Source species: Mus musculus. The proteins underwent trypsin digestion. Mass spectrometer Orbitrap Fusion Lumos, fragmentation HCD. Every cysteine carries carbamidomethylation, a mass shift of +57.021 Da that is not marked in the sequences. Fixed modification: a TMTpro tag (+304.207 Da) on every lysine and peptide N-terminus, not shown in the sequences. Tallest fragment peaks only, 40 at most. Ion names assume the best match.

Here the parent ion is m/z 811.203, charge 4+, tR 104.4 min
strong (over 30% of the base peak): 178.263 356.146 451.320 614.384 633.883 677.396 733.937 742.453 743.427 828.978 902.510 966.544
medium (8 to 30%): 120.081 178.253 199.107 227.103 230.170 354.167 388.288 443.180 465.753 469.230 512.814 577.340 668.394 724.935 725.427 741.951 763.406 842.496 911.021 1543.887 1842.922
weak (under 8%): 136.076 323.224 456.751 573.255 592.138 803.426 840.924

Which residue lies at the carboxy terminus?
That is lysine (K).

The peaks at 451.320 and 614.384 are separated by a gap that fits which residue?
Observed 163.064, residue mass 163.063, matched to tyrosine (Y).

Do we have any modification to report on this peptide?
Yes, it bears oxidation to kynurenine on W9.

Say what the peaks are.
y1 = 451.320 | y2 = 614.384 | y3 = 743.427 | y4 = 842.496 | b4²⁺ = 512.814 | b5²⁺ = 577.340 | b6²⁺ = 633.883 | b7²⁺ = 677.396 | b8²⁺ = 733.937 | b9²⁺ = 828.978 | b10²⁺ = 902.510 | b11²⁺ = 966.544 | b7-H2O²⁺ = 668.394 | b8-H2O²⁺ = 724.935 | internal-PE-CO = 199.107 | internal-PE = 227.103 | internal-PEE = 356.146 | internal-PEEL = 469.230 | immonium F = 120.081 | immonium Y = 136.076

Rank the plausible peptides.
SAEKEISLW(+3.99)FQPEELVEYK - 90%